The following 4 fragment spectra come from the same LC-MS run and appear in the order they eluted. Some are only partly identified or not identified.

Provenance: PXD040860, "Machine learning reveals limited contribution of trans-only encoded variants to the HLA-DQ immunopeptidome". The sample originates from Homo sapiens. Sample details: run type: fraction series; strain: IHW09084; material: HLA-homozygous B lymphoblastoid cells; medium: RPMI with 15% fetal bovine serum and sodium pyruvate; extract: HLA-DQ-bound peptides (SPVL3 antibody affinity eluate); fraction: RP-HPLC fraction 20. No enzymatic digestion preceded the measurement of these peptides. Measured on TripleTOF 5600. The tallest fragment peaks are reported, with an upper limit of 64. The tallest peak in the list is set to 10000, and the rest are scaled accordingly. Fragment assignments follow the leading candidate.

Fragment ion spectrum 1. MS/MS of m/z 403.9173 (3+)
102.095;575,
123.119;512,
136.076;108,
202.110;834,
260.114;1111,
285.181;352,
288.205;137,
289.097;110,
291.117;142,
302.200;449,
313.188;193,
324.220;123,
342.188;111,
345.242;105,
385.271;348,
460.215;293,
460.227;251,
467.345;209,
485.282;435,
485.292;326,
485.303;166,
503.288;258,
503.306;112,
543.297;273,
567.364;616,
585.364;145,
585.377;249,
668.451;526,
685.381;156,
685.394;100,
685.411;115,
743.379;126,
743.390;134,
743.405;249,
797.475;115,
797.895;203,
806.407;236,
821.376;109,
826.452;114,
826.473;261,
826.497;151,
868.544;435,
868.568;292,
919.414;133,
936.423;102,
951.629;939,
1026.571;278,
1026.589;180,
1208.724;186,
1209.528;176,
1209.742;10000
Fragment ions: no assignments
Possible sequences: not identified

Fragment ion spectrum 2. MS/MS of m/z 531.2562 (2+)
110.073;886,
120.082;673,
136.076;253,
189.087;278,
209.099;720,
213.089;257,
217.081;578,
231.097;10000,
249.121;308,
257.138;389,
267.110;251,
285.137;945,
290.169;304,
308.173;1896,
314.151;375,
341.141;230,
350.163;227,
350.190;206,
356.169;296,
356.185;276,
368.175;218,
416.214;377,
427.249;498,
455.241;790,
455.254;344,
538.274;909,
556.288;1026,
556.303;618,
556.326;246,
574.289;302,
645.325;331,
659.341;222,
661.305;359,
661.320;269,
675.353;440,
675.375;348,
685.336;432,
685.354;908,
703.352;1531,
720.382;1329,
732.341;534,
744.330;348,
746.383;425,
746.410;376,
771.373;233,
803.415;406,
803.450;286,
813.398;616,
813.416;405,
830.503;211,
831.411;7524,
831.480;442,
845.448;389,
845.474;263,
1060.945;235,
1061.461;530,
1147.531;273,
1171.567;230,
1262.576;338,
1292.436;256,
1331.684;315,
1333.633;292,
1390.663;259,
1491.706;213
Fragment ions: 231.10 y2 +PD; 308.17 b3 +VAH; 455.24 b4 +F; 556.29 b5 +T; 703.35 b6 +F; 831.41 b7 +Q; 416.21 b7++; 213.09 y2-H2O; 341.14 y3-H2O; 538.27 b5-H2O; 685.35 b6-H2O; 813.40 b7-H2O; 803.42 a7; 249.12 internal-FT; 257.14 internal-HF-CO; 285.14 internal-HF; 356.17 internal-AHF; 110.07 imm. H; 120.08 imm. F
Possible sequences:
1. VAHFTFQPD (fairly confident)
PTMs: none | Mass error: +0.0 ppm | Matched intensity: 65% | Protein: 2-oxoisovalerate dehydrogenase subunit beta, mitochondrial (BCKDHB, P21953) | Taxon: Homo sapiens

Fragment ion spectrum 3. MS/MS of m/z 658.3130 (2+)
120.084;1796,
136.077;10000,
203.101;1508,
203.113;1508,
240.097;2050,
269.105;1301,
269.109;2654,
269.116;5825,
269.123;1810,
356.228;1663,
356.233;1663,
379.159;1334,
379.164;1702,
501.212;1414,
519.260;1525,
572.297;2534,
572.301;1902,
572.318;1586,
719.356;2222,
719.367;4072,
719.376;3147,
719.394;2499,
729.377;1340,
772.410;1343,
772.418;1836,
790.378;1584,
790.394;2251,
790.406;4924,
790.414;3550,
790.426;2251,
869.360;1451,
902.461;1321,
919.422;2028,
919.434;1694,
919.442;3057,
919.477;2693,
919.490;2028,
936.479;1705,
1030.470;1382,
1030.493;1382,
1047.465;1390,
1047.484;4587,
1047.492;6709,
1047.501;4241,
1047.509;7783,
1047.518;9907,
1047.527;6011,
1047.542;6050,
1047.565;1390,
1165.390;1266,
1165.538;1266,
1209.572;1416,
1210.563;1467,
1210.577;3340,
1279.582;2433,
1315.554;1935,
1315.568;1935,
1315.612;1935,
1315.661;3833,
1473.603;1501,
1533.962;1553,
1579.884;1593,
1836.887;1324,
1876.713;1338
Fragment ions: 269.12 y2 +YS; 356.23 b3 +KNL; 572.30 b5 +TD; 719.38 b6 +F; 790.41 b7 +A; 919.44 b8 +E; 1047.51 b9 +Q; 1210.58 b10 +Y; 379.16 y3-H2O; 772.41 b7-H2O; 1030.49 b9-NH3; 1315.61 precursor; 136.08 imm. Y
Possible sequences:
1. KNLTDFAEQYS (confident)
PTMs: none | Mass error: +1.7 ppm | Matched intensity: 28% | Protein: Apolipoprotein B-100 (APOB, P04114) | Taxon: Homo sapiens

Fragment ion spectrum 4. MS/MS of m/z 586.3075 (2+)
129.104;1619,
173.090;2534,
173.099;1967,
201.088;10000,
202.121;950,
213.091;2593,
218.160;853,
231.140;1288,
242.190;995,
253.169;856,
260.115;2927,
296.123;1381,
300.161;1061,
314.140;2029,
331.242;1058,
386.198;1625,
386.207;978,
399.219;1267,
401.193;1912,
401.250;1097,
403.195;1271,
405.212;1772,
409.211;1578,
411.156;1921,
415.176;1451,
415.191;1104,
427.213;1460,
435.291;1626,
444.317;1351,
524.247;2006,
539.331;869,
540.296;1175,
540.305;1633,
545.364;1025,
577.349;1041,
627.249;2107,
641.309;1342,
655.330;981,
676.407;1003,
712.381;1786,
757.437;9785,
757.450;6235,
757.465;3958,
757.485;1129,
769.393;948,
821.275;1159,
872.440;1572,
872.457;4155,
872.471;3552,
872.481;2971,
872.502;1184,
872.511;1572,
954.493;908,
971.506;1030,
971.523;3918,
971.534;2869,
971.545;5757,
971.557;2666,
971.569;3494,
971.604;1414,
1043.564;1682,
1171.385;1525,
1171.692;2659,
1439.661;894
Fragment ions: 444.32 y4; 545.36 y5 +T; 757.45 y7 +PD; 872.47 y8 +D; 971.55 y9 +V; 201.09 b2 +AE; 300.16 b3 +V; 415.18 b4 +D; 954.49 b9; 173.09 a2; 540.31 internal-PDTIL
Possible sequences:
1. AEVDPDTILKA (fairly confident)
PTMs: none | Mass error: -10.9 ppm | Matched intensity: 26% | Protein: Polymerase delta-interacting protein 3 (POLDIP3, Q9BY77) | Taxon: Homo sapiens